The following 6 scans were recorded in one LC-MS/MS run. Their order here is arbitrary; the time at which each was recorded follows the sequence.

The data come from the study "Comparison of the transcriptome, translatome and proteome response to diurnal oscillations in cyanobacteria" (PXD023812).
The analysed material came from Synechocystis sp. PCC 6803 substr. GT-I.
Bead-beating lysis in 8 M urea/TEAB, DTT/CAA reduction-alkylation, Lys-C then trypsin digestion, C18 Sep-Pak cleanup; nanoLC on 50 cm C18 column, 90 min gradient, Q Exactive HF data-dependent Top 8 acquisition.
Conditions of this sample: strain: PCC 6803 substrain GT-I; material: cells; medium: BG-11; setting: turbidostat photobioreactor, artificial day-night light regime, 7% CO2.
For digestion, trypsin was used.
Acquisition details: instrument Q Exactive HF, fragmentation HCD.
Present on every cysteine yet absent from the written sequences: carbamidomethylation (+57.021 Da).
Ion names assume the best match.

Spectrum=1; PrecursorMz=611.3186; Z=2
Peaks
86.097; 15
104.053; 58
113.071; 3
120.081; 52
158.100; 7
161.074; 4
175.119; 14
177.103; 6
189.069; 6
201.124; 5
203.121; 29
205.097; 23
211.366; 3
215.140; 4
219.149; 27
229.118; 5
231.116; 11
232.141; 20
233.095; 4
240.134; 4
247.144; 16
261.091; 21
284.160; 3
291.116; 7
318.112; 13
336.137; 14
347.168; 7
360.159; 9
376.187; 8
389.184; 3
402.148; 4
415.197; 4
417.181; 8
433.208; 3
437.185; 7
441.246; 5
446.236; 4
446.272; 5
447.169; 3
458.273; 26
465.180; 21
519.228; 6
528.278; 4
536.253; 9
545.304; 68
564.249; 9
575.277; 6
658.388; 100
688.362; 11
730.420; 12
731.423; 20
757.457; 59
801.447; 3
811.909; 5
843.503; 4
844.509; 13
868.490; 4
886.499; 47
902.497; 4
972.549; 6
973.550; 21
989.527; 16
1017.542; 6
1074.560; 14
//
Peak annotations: 175.119 y1; 458.273 y4; 545.304 y5; 658.388 y6; 757.457 y7; 886.499 y8; 1017.542 y9; 1074.560 y10; 205.097 b2; 336.137 b3; 465.180 b4; 564.249 b5; 441.246 y4-NH3; 528.278 y5-NH3; 868.490 y8-H2O; 447.169 b4-H2O; 177.103 a2; 437.185 a4; 536.253 a5; 161.074 internal-GM-CO; 189.069 internal-GM; 201.124 internal-IS; 229.118 internal-EV; 233.095 internal-ME-CO; 261.091 internal-ME; 284.160 internal-PSV; 318.112 internal-GME; 360.159 internal-MEV; 417.181 internal-GMEV; 86.097 imm(L/I); 104.053 imm(M); 120.081 imm(F)
Best candidate: FGMEVISPSVR
Est. probability: 0.99
Not ruled out: nothing close
Likely interfering peptide: FVELGQVSAIR (2+), giving 247.144 b2; 376.187 b3; 446.272 y4; 730.420 y7; 843.503 y8; 972.549 y9
RT (min): 44.0

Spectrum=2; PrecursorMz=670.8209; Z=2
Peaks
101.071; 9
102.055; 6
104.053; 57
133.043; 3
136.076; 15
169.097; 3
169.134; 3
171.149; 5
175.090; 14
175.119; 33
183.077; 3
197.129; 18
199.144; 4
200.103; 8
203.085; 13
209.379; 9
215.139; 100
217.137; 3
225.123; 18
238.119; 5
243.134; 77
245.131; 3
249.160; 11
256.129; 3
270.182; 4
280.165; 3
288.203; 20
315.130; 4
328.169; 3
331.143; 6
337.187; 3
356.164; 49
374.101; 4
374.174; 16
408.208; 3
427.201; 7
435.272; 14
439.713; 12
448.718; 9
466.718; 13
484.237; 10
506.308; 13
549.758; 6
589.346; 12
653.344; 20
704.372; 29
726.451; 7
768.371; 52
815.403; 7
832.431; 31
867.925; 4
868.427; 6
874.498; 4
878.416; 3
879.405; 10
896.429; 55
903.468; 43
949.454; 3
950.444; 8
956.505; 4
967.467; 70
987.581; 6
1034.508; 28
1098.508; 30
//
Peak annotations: 175.119 y1; 288.203 y2; 435.272 y3; 506.308 y4; 653.344 y5; 768.371 y6; 896.429 y7; 448.718 y7^2; 967.467 y8; 484.237 y8^2; 1098.508 y9; 549.758 y9^2; 243.134 b2; 374.174 b3; 589.346 y5-CH4SO; 704.372 y6-CH4SO; 832.431 y7-CH4SO; 878.416 y7-H2O; 879.405 y7-NH3; 439.713 y7-H2O^2; 903.468 y8-CH4SO; 949.454 y8-H2O; 950.444 y8-NH3; 1034.508 y9-CH4SO; 225.123 b2-H2O; 356.164 b3-H2O; 427.201 b4-H2O; 102.055 a1; 215.139 a2; 175.090 internal-MA-CO; 200.103 internal-AQ; 203.085 internal-MA; 217.137 internal-LM-CO; 245.131 internal-LM; 315.130 internal-AQD; 331.143 internal-MAQ; 101.071 imm(Q); 104.053 imm(M)
Best candidate: ELMAQDM(ox)AFIR
Est. probability: 0.99
Not ruled out: nothing close
RT (min): 41.1

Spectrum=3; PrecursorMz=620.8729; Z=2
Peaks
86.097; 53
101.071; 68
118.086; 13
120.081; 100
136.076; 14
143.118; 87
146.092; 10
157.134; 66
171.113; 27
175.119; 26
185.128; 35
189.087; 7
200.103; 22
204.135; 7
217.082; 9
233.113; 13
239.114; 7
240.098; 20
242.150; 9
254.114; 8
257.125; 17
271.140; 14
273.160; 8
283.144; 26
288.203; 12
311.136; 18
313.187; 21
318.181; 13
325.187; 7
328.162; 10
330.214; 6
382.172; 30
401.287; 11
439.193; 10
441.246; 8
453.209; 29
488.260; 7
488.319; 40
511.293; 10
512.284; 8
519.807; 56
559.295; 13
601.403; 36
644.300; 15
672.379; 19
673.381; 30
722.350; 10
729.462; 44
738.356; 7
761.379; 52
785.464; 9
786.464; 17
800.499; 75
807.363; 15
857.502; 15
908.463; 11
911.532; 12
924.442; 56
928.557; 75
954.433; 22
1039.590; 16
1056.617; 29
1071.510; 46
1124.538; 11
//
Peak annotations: 175.119 y1; 288.203 y2; 401.287 y3; 488.319 y4; 601.403 y5; 729.462 y6; 800.499 y7; 928.557 y8; 1056.617 y9; 185.128 b2; 313.187 b3; 441.246 b4; 512.284 b5; 911.532 y8-NH3; 1039.590 y9-NH3; 519.807 y9-H2O^2; 157.134 a2; 328.162 internal-QQA; 86.097 imm(L/I); 101.071 imm(Q)
Best candidate: ALQQAQLSLLR
Est. probability: 0.99
Not ruled out: nothing close
Likely interfering peptide: GIFYGRVDTDV (2+), giving 118.086 y1; 171.113 b2; 233.113 y2; 318.181 b3; 761.379 y7; 908.463 b8; 924.442 y8; 1071.510 y9; 1124.538 b10
RT (min): 42.3

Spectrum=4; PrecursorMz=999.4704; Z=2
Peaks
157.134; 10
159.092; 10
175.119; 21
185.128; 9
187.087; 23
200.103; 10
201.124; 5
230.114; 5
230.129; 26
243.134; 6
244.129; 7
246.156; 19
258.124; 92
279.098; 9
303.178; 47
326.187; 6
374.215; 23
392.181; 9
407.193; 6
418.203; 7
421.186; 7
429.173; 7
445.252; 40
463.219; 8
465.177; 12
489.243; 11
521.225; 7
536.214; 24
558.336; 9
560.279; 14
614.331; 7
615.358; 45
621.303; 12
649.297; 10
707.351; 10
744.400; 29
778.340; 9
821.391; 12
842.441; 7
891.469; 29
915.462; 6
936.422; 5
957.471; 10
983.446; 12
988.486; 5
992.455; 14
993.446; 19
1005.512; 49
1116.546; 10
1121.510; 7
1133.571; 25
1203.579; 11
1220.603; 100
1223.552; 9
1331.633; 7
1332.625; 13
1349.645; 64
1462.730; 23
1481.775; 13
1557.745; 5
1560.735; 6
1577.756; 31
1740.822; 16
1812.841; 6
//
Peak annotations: 175.119 y1; 246.156 y2; 374.215 y3; 445.252 y4; 558.336 y5; 615.358 y6; 744.400 y7; 891.469 y8; 1005.512 y9; 1133.571 y10; 1220.603 y11; 1349.645 y12; 1462.730 y13; 1577.756 y14; 1740.822 y15; 258.124 b2; 421.186 b3; 536.214 b4; 649.297 b5; 778.340 b6; 988.486 y9-NH3; 1116.546 y10-NH3; 1203.579 y11-NH3; 1331.633 y12-H2O; 1332.625 y12-NH3; 1560.735 y14-NH3; 230.129 a2; 621.303 a5; 157.134 internal-LA-CO; 185.128 internal-LA; 200.103 internal-AQ; 243.134 internal-LE; 279.098 internal-YD; 392.181 internal-YDL; 465.177 internal-WYD; 521.225 internal-YDLE; 159.092 imm(W)
Best candidate: AWYDLESQNFEGLAQAR
Est. probability: 0.99
Not ruled out: nothing close
RT (min): 55.5

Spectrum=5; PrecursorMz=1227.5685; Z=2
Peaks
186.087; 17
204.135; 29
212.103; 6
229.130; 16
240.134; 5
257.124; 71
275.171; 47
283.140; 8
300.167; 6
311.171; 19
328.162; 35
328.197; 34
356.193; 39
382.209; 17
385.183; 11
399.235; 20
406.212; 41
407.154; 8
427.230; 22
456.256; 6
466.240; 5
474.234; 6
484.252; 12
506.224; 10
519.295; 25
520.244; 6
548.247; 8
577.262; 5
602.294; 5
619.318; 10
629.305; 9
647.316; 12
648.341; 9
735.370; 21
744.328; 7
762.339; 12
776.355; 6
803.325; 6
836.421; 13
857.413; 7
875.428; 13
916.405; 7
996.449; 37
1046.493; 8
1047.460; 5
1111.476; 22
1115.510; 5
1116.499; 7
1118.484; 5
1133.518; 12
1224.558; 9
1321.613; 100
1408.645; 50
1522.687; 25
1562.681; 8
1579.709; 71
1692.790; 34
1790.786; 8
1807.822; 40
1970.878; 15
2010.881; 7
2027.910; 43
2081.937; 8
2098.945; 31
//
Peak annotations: 204.135 y2; 275.171 y3; 406.212 y4; 519.295 y5; 648.341 y6; 735.370 y7; 836.421 y8; 996.449 y9; 1111.476 y10; 1224.558 y11; 1321.613 y12; 1408.645 y13; 1522.687 y14; 1579.709 y15; 1692.790 y16; 1807.822 y17; 1970.878 y18; 2027.910 y19; 2098.945 y20; 186.087 b3; 257.124 b4; 356.193 b5; 427.230 b6; 484.252 b7; 647.316 b8; 762.339 b9; 875.428 b10; 1046.493 b12; 1133.518 b13; 1562.681 y15-NH3; 1790.786 y17-NH3; 2010.881 y19-NH3; 466.240 b7-H2O; 629.305 b8-H2O; 744.328 b9-H2O; 857.413 b10-H2O; 1115.510 b13-H2O; 1116.499 b13-NH3; 229.130 a4; 328.197 a5; 399.235 a6; 456.256 a7; 619.318 a8; 407.154 internal-AGYD
Best candidate: GGAAVAGYDLGNSPLDCTSELMAGK
Est. probability: 0.99
Not ruled out: nothing close
RT (min): 53.4

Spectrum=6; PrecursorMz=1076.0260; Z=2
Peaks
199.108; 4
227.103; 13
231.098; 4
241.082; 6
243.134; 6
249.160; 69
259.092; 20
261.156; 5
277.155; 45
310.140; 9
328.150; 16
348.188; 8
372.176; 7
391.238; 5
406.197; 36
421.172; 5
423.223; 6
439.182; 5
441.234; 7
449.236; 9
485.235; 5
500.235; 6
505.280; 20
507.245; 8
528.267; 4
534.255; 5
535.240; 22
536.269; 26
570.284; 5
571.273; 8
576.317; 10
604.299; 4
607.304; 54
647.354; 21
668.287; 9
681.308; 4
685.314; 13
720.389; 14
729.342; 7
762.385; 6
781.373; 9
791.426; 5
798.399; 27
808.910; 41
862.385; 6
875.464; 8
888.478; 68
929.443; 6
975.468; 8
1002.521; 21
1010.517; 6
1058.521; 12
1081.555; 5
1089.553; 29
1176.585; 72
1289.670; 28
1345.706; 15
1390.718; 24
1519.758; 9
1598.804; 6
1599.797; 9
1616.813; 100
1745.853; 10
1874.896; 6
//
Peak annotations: 261.156 y2; 348.188 y3; 449.236 y4; 536.269 y5; 607.304 y6; 720.389 y7; 791.426 y8; 888.478 y9; 1002.521 y10; 1089.553 y11; 1176.585 y12; 1289.670 y13; 1390.718 y14; 1519.758 y15; 1616.813 y16; 808.910 y16^2; 1745.853 y17; 1874.896 y18; 277.155 b2; 406.197 b3; 535.240 b4; 862.385 b7; 975.468 b8; 1598.804 y16-H2O; 1599.797 y16-NH3; 929.443 y18-NH3^2; 249.160 a2; 507.245 a4; 199.108 internal-EP-CO; 227.103 internal-EP; 231.098 internal-ET; 241.082 internal-EE-H2O; 243.134 internal-IE; 259.092 internal-EE; 310.140 internal-PET-H2O; 328.150 internal-PET; 372.176 internal-IEE; 441.234 internal-PETL; 528.267 internal-PETLS
Best candidate: YIEEPETLSSNPAIASTSNK
Est. probability: 0.99
Not ruled out: nothing close
RT (min): 38.4